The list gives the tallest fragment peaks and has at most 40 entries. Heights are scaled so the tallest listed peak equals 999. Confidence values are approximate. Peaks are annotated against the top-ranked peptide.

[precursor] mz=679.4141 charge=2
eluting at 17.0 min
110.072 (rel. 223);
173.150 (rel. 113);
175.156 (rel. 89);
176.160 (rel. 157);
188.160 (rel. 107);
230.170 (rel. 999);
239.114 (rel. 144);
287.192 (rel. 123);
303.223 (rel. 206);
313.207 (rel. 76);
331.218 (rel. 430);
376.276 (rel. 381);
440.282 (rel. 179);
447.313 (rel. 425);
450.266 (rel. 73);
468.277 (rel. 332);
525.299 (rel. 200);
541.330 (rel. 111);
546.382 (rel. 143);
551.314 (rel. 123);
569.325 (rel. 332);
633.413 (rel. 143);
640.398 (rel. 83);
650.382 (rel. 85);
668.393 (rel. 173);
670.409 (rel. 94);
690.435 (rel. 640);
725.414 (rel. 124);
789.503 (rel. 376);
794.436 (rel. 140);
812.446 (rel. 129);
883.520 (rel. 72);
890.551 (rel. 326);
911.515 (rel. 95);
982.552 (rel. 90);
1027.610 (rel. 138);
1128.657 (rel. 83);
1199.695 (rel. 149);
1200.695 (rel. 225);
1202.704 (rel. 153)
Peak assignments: 110.072 -> imm(H) | 230.170 -> intact tag | 239.114 -> internal HT | 303.223 -> a1 | 331.218 -> b1 | 376.276 -> y1 | 440.282 -> a2 | 447.313 -> y2 | 450.266 -> b2-H2O | 468.277 -> b2 | 541.330 -> a3 | 546.382 -> y3 | 551.314 -> b3-H2O | 569.325 -> b3 | 633.413 -> y4 | 640.398 -> a4 | 650.382 -> b4-H2O | 668.393 -> b4 | 670.409 -> parent-H2O²⁺ | 690.435 -> y5 | 725.414 -> b5 | 789.503 -> y6 | 794.436 -> b6-H2O | 812.446 -> b6 | 883.520 -> a7 | 890.551 -> y7 | 911.515 -> b7 | 982.552 -> b8 | 1027.610 -> y8
Best match: (tmt)-THTVGSVAK(tmt)
Match confidence: 0.99
Other possibilities: none
Modifications: a TMT 6/10/11-plex tag on the N-terminus and a TMT 6/10/11-plex tag on K9
Chemical formula: C54[13C]8H106N14[15N]2O17
Calculated monoisotopic mass: 1356.8131 Da
Precursor mass error: +0.4 ppm
Explained intensity: 82%
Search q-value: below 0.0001
Residues the ladder does not order: none

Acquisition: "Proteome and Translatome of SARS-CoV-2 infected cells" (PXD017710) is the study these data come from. The material is from Homo sapiens. Sample conditions: run type: fraction series; material: cells; fraction: 7. For digestion, trypsin was used. The spectra come from Q Exactive HF, and fragmentation was by HCD.